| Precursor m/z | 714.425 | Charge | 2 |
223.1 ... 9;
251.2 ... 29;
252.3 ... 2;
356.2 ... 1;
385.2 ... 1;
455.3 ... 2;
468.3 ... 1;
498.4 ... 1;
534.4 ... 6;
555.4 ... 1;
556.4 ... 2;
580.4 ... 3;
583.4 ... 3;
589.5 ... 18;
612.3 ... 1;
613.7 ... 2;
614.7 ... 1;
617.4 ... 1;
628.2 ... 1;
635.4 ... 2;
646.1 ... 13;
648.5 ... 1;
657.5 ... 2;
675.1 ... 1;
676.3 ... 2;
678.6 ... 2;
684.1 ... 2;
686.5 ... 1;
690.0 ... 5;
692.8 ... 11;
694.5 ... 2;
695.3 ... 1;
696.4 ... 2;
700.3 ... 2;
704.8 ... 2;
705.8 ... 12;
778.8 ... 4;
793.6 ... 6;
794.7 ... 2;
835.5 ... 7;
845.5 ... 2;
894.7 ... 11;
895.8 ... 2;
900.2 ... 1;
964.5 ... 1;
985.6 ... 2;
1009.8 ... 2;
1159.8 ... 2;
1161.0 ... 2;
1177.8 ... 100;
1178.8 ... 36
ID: HLPADTPIPVLVR (99%)
Modifications: none
Elemental formula: C66H110N18O17
Cleavages seen: 6 of 12
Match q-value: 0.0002
Neutral mass: 1426.835 Da
Marked peaks: y5 at 583.4; y7 at 793.6; y8 at 894.7; y9 at 1009.8; y11 at 1177.8; y11^2 at 589.5; y12^2 at 646.1; b2 at 251.2; b5 at 534.4; b6 at 635.4; b8 at 845.5; y6-H2O at 678.6; y11-H2O at 1159.8; y11-H2O^2 at 580.4; a2 at 223.1; precursor-H2O^2 at 705.8; y7 iso1 at 794.7; y8 iso1 at 895.8; y11-H2O iso1 at 1161.0; y11 iso1 at 1178.8

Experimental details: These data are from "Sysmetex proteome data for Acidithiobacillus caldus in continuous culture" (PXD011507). Sample: Acidithiobacillus caldus. Recorded for this sample: strain: DSM 8584; genome: GCF_000175575.2; setting: axenic continuous culture, 38 °C; medium: Mackintosh basal salt medium with 5 mM potassium tetrathionate, pH 2.0. The protease here was trypsin. Fragment spectra were generated by CID and measured on LTQ Orbitrap Elite. Fragment m/z values are accurate only to about 0.5.